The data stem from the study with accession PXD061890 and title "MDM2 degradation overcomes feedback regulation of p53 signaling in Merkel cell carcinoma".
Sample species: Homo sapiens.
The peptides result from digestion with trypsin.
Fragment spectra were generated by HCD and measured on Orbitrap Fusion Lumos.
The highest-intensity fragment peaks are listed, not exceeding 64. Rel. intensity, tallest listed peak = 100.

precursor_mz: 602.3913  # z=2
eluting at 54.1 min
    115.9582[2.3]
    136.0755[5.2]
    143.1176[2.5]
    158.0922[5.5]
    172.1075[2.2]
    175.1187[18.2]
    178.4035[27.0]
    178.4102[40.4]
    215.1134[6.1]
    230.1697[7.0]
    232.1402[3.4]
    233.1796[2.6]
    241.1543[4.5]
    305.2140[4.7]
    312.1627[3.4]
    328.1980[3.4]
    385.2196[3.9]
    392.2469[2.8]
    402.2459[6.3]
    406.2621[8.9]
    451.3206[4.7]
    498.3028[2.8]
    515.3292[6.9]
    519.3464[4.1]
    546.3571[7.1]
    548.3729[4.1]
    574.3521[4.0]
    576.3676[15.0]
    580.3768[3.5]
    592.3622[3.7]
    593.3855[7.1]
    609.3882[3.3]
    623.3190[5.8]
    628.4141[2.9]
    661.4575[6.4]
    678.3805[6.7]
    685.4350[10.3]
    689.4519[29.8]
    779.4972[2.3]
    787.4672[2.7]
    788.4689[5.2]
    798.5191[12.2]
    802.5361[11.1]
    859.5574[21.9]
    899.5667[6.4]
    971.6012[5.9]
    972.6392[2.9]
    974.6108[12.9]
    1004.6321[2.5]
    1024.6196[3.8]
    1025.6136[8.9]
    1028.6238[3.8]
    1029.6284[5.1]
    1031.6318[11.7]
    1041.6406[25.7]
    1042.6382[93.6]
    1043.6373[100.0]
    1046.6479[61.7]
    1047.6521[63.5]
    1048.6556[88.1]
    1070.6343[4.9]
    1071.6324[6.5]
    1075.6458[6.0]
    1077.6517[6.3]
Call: [+304.2071]-TLGILGLGR 60%; or [+304.2071]-TLGIIGLGR 40%
The I/L forms fit the peaks equally well.
Neutral mass: 1202.768 Da
Ions assigned for the first candidate:
    115.9582[2.3] ?
    136.0755[5.2] ?
    143.1176[2.5] ?
    158.0922[5.5] y(1)-NH3
    172.1075[2.2] ?
    175.1187[18.2] y(1)
    178.4035[27.0] ?
    178.4102[40.4] ?
    215.1134[6.1] y(2)-NH3
    230.1697[7.0] ?
    232.1402[3.4] y(2)
    233.1796[2.6] ?
    241.1543[4.5] ?
    305.2140[4.7] intact tag
    312.1627[3.4] ?
    328.1980[3.4] y(3)-NH3
    385.2196[3.9] y(4)-NH3
    392.2469[2.8] ?
    402.2459[6.3] y(4)
    406.2621[8.9] b(1)
    451.3206[4.7] ?
    498.3028[2.8] y(5)-NH3
    515.3292[6.9] y(5)
    519.3464[4.1] b(2)
    546.3571[7.1] ?
    548.3729[4.1] a(3)
    574.3521[4.0] ?
    576.3676[15.0] b(3)
    580.3768[3.5] ?
    592.3622[3.7] ?
    593.3855[7.1] precursor-H2O 2+
    609.3882[3.3] ?
    623.3190[5.8] ?
    628.4141[2.9] y(6)
    661.4575[6.4] a(4)
    678.3805[6.7] ?
    685.4350[10.3] y(7)
    689.4519[29.8] b(4)
    779.4972[2.3] ?
    787.4672[2.7] ?
    788.4689[5.2] ?
    798.5191[12.2] y(8)
    802.5361[11.1] b(5)
    859.5574[21.9] b(6)
    899.5667[6.4] ?
    971.6012[5.9] ?
    972.6392[2.9] b(7)
    974.6108[12.9] ?
    1004.6321[2.5] ?
    1024.6196[3.8] ?
    1025.6136[8.9] ?
    1028.6238[3.8] ?
    1029.6284[5.1] ?
    1031.6318[11.7] ?
    1041.6406[25.7] ?
    1042.6382[93.6] ?
    1043.6373[100.0] ?
    1046.6479[61.7] ?
    1047.6521[63.5] ?
    1048.6556[88.1] ?
    1070.6343[4.9] ?
    1071.6324[6.5] ?
    1075.6458[6.0] ?
    1077.6517[6.3] ?